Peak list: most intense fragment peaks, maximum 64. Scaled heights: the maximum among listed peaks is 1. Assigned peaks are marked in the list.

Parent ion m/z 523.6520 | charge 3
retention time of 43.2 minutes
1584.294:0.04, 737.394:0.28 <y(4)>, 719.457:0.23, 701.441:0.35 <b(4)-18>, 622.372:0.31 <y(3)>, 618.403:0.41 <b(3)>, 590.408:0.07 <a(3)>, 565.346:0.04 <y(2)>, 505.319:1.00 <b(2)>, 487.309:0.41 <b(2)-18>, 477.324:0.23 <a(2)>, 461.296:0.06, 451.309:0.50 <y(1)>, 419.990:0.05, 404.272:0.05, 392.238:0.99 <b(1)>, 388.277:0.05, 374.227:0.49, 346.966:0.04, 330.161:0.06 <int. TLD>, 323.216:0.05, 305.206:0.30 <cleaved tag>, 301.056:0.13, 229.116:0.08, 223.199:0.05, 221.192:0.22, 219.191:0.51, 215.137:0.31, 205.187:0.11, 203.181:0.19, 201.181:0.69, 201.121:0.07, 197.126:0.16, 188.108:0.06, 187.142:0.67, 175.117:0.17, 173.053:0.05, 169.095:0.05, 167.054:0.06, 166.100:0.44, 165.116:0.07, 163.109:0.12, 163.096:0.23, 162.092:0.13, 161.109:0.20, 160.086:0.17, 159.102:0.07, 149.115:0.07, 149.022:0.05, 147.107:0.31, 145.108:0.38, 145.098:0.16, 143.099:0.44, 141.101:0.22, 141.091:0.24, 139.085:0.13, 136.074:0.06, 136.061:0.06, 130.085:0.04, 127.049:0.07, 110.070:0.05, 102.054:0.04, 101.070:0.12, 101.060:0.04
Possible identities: {"(+304.21)-SIITLDGNK(+304.21)": "99%"}
PTMs: an iTRAQ 8-plex tag on the N-terminus and an iTRAQ 8-plex tag on K9
Monoisotopic mass: 1567.9395 Da
Explained intensity: 37%
Bond coverage: 7 of 8
Protein: Fatty acid-binding protein, muscle (fabp, Q8INK3)
Position in protein: 82-90

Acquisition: Source species: Drosophila melanogaster. The study asks how Wolbachia (wMel) infection changes the phosphoproteome of the male reproductive system of Drosophila melanogaster, in relation to spermatogenesis. Male reproductive systems from Wolbachia-infected flies and uninfected (Wolbachia-free) flies were compared in three biological replicates each using iTRAQ labelling and phosphopeptide enrichment. Conditions of this sample: material: male reproductive system (testis, accessory gland, ejaculatory duct, ejaculatory bulb); extract: TiO2 phosphopeptide enrichment; mixed conditions: Wolbachia wMel-infected and uninfected males, 3 replicates each. Protease: trypsin. The spectra come from Q Exactive HF, and fragmentation was by HCD.